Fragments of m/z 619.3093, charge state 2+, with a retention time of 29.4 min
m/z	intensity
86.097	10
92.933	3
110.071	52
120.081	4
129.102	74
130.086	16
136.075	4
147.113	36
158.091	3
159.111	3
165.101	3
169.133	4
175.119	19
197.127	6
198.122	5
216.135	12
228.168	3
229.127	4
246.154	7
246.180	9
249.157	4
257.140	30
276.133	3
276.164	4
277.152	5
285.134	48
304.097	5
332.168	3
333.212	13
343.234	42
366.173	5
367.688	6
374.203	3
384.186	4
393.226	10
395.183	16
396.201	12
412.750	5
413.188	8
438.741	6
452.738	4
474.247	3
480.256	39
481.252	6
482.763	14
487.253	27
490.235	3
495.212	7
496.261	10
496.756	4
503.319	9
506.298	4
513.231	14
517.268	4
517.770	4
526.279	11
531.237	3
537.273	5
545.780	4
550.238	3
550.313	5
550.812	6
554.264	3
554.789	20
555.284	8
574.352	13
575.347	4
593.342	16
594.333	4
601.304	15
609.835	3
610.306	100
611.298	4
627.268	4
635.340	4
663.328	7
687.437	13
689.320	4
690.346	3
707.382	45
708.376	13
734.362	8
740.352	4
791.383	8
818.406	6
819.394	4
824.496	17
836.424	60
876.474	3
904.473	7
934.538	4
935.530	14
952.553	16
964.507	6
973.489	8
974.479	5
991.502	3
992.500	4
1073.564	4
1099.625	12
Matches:
1. EGSKENISFAR, 0.99
Modifications: none
Intensity explained: 35%
Precursor neutral mass: 1236.604 Da
Order taken from the database: none
Labelled peaks: imm. L/I (86.097); imm. F (120.081); y1-17 (158.091); y1 (175.119); y2-17 (229.127); y2 (246.154); b4-18 (384.186); y3 (393.226); y8-17^2+ (474.247); y4 (480.256); y8^2+ (482.763); b5-18 (513.231); y9-18^2+ (517.268); y9-17^2+ (517.770); y9^2+ (526.279); b5 (531.237); y10-18^2+ (545.780); y10^2+ (554.789); y5 (593.342); precursor-18^2+ (610.306); b6-18 (627.268); y6 (707.382); b7-18 (740.352); y7-18 (818.406); y7-17 (819.394); y7 (836.424)

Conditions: Sample organism: Maribacter sp. MAR_2009_72. Recorded for this sample: strain: MAR_2009_72 (DSM 29384); material: cells; medium: HaHa_100V with 0.3 g/L casamino acids; treatment: galactose; dose: 2 g/L; time: harvest at OD600 0.25. The proteins had been digested by trypsin. Data were collected with HCD fragmentation on Q Exactive HF.